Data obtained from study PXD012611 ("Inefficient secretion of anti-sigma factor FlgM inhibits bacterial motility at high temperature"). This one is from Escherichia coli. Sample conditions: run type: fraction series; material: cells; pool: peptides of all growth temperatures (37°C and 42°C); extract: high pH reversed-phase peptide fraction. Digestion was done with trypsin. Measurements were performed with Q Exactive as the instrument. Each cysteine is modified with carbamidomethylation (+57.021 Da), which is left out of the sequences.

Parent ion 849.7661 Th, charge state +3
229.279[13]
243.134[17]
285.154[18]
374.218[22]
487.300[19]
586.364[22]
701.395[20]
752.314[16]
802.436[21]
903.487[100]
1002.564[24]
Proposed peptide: AVNLN(deam)EGTLTLN(deam)DSTVTTDVIAQR
Confidence: 0.35
Alternatives: AVNLN(deam)EGTLTLNDSTVTTDVIAQR via the M+1 peak (0.20); AVNLNEGTLTLN(deam)DSTVTTDVIAQR via the M+1 peak (0.20); none of these (0.25)
A deamidated peptide is hard to tell from a heavier isotope of the unmodified one.
Neutral mass: 2546.276 Da
Ion assignments for the leading candidate: 285.154 -> b3, 374.218 -> y3, 487.300 -> y4, 586.364 -> y5, 701.395 -> y6, 802.436 -> y7, 903.487 -> y8, 1002.564 -> y9